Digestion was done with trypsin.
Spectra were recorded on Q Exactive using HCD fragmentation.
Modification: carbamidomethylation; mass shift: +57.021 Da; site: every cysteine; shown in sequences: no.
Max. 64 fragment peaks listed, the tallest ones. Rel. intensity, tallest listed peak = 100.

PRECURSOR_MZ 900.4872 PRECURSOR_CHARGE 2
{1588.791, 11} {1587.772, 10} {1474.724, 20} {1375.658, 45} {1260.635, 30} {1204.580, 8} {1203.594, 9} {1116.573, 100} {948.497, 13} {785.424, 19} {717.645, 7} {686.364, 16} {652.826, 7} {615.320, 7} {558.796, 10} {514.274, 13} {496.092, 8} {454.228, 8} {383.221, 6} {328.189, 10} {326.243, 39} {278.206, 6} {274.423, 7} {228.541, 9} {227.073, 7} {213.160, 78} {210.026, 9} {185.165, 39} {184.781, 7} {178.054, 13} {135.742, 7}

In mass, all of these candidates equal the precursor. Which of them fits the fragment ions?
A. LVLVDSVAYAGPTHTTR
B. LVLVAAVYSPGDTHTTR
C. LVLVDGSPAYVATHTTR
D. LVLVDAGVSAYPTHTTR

C, sequence LVLVDGSPAYVATHTTR. The number of matched b and y ions is 7 for A, 7 for B, 13 for C and 7 for D.

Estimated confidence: 0.99
Peak annotations: 1116.573 [y10], 213.160 [b2], 1375.658 [y13], 185.165 [a2], 326.243 [b3], 1260.635 [y12], 1474.724 [y14], 785.424 [y7], 686.364 [y6], 514.274 [y4], 948.497 [y8], 328.189 [int LVD], 558.796 [y10++], 1203.594 [y11], 615.320 [y5]